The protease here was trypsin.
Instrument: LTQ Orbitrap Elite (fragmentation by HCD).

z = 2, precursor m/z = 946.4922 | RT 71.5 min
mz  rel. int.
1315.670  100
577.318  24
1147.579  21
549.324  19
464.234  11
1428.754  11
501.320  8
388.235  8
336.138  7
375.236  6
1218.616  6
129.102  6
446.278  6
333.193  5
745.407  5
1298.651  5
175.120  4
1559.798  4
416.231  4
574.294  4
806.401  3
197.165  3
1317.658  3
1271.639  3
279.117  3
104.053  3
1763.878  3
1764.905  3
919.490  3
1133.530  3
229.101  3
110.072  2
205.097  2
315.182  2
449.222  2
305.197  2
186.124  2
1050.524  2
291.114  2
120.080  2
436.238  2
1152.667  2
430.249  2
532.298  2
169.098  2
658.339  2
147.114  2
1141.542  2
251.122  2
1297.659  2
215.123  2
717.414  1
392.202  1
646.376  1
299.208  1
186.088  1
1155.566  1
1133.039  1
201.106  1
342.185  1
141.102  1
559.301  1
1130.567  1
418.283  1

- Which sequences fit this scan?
  KGFMLPAPMLTNTDVTR (99%)

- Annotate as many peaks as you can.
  [(1315.670, "y12"), (577.318, "b5"), (1147.579, "y10"), (549.324, "a5"), (464.234, "b4"), (1428.754, "y13"), (336.138, "int. GFM"), (375.236, "y3"), (1218.616, "y11"), (333.193, "b3"), (745.407, "b7"), (1298.651, "y12-NH3"), (175.120, "y1"), (1559.798, "y14"), (574.294, "y10^2+"), (806.401, "y7"), (279.117, "int. FM"), (104.053, "Imm-M"), (1763.878, "y16"), (919.490, "y8"), (229.101, "int. PM"), (205.097, "int. GF"), (315.182, "b3-H2O"), (449.222, "int. GFML"), (305.197, "a3"), (186.124, "b2"), (1050.524, "y9"), (120.080, "Imm-F"), (436.238, "a4"), (169.098, "b2-NH3"), (658.339, "y12^2+"), (251.122, "int. FM-CO"), (1297.659, "y12-H2O"), (717.414, "a7"), (392.202, "int. FML"), (201.106, "int. PM-CO"), (342.185, "int. MLP")]

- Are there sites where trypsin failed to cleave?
  The count is 1, after K1.